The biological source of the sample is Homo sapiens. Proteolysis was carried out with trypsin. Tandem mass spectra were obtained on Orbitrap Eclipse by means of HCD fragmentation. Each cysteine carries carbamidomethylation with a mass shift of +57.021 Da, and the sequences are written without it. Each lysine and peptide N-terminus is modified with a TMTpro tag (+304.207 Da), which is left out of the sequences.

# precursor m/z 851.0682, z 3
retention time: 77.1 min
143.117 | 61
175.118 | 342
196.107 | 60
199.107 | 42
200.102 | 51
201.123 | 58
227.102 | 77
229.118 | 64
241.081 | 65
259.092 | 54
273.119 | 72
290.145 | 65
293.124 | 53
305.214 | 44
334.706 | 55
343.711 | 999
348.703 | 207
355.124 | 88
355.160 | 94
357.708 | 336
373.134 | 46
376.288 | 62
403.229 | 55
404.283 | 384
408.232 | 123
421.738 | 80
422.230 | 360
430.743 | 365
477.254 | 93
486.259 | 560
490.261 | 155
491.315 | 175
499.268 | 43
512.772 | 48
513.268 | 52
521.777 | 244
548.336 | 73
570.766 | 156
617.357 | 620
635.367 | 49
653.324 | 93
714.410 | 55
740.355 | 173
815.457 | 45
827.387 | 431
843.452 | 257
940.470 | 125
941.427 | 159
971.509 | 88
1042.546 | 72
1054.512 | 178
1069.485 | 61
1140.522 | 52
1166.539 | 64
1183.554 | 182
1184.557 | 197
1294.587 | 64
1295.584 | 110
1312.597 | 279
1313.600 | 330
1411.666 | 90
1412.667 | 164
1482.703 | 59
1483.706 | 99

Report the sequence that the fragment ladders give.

Taking the precursor at m/z 851.0682 with its charge of 3+, we get a neutral mass of 2550.183 Da.

y ions read from the C-terminal end; the starting point is water plus a proton (19.018):
y1 175.118: +156.100 = R
y2 290.145: +115.027 = D
y3 403.229: +113.084 = L/I
y4 490.261: +87.032 = S
y5 653.324: +163.063 = Y
y6 740.355: +87.031 = S
y7 827.387: +87.032 = S
y8 940.470: +113.083 = L/I
y9 1054.512: +114.042 = N
y10 1183.554: +129.042 = E
y11 1312.597: +129.043 = E
y12 1411.666: +99.069 = V
y13 1482.703: +71.037 = A
Difference between MH+ and the last y ion: 1068.49 = a stretch of undetermined residues

b series, read from the N-terminus, beginning at a proton (1.007):
b1 404.283: +403.276 = V with the terminal +304.21
b2 491.315: +87.032 = S
b3 548.336: +57.021 = G
b ion 941.427: +393.091 = a stretch of undetermined residues
b ion 1069.485: +128.058 = Q
b ion 1140.522: +71.037 = A

These singly charged ions give only part of the sequence: VSG{393.091}QAVEENLSSYSLDR. Each L may be isoleucine.

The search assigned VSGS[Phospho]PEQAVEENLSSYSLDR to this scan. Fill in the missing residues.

The gap of 393.091 is S[Phospho]PE, calculated 393.094.
The peptide's calculated mass is 2550.181 Da.

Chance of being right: 99%
Fragment annotation: 175.118 = y1, 199.107 = internal PE-CO, 200.102 = internal QA, 201.123 = internal LS, 227.102 = internal PE, 229.118 = internal VE, 241.081 = internal EE-H2O, 259.092 = internal EE, 273.119 = y2-NH3, 290.145 = y2, 305.214 = cleaved tag, 355.124 = internal EEN-H2O, 355.160 = internal PEQ, 373.134 = internal EEN, 376.288 = a1, 403.229 = y3, 404.283 = b1, 490.261 = y4, 491.315 = b2, 548.336 = b3, 617.357 = b4-H3PO4, 653.324 = y5, 714.410 = b5-H3PO4, 740.355 = y6, 827.387 = y7, 843.452 = b6-H3PO4, 940.470 = y8, 941.427 = b6, 971.509 = b7-H3PO4, 1042.546 = b8-H3PO4, 1054.512 = y9, 1069.485 = b7, 1140.522 = b8, 1166.539 = y10-NH3, 1183.554 = y10, 1184.557 = y10 isotope, 1294.587 = y11-H2O, 1312.597 = y11, 1313.600 = y11 isotope, 1411.666 = y12, 1482.703 = y13, 1483.706 = y13 isotope